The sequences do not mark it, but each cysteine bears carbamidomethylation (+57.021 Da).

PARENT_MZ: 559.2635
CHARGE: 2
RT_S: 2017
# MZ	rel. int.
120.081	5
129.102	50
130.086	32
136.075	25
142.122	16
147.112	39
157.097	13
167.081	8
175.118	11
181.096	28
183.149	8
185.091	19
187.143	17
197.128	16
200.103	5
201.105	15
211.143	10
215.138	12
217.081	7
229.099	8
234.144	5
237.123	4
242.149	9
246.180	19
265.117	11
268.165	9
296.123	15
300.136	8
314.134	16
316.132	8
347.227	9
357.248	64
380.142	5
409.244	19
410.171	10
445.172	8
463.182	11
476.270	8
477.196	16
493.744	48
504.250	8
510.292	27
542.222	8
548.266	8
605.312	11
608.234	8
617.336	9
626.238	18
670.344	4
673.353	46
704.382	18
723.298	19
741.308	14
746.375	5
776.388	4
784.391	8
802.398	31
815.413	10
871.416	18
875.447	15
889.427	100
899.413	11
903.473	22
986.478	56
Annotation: 147.112 is y1 | 246.180 is y2 | 409.244 is y3 | 510.292 is y4 | 673.353 is y5 | 802.398 is y6 | 889.427 is y7 | 986.478 is y8 | 493.744 is y8++ | 229.099 is b2 | 316.132 is b3 | 445.172 is b4 | 608.234 is b5 | 129.102 is y1-H2O | 130.086 is y1-NH3 | 784.391 is y6-H2O | 871.416 is y7-H2O | 201.105 is a2 | 157.097 is internal PS-CO | 167.081 is internal PS-H2O | 185.091 is internal PS | 217.081 is internal SE | 237.123 is internal YT-CO | 265.117 is internal YT | 296.123 is internal PSE-H2O | 314.134 is internal PSE | 380.142 is internal SEY | 477.196 is internal PSEY | 741.308 is internal PSEYTY | 136.075 is imm Y
Peptide call: MPSEYTYVK 99%
Modified residues: none; Matched intensity: 62%; Protein: Lactosylceramide alpha-2,3-sialyltransferase (ST3GAL5, Q9UNP4); Taxon: Homo sapiens; Precursor neutral mass: 1116.512 Da

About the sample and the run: The sample was sourced from Homo sapiens. MS2 fragmentation method: HCD.